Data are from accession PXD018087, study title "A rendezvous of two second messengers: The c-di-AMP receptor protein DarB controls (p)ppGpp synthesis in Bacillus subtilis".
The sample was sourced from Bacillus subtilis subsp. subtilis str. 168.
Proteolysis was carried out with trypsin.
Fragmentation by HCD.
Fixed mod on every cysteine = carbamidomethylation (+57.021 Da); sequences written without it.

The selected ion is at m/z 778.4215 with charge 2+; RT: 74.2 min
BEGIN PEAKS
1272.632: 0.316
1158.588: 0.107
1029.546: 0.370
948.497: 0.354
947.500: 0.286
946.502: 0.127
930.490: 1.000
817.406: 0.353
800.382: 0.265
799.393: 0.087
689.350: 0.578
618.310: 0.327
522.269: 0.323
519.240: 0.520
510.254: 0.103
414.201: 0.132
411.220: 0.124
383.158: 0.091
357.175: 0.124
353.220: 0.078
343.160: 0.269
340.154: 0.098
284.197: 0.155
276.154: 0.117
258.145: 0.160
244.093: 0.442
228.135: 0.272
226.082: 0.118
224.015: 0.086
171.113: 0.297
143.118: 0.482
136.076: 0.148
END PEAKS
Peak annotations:
276.15	y2+
519.24	y4+
618.31	y5+
689.35	y6+
817.41	y7+
930.49	y8+
1029.55	y9+
1158.59	y10+
1272.63	y11+
171.11	b2+
284.20	b3+
258.15	y2-H2O+
799.39	y7-H2O+
800.38	y7-NH3+
510.25	b5-NH3+
143.12	a2+
226.08	NE-H2O internal
228.14	LN internal
244.09	NE internal
343.16	NEV internal
357.18	LNE internal
414.20	AVNE internal
Top candidate: GLLNEVLQAVNET(fo)K (confidence 90%)
PTMs: formylation on T13; Monoisotopic mass: 1554.8253 Da; Error: +2.0 ppm; Backbone bonds with an ion: 10 of 13; Source protein: GTP pyrophosphokinase (relA, O54408); Position in protein: 670-683; Precursor neutral mass: 1554.828 Da; Residues the ladder does not order: G1-L2, N11-E12, T13-K14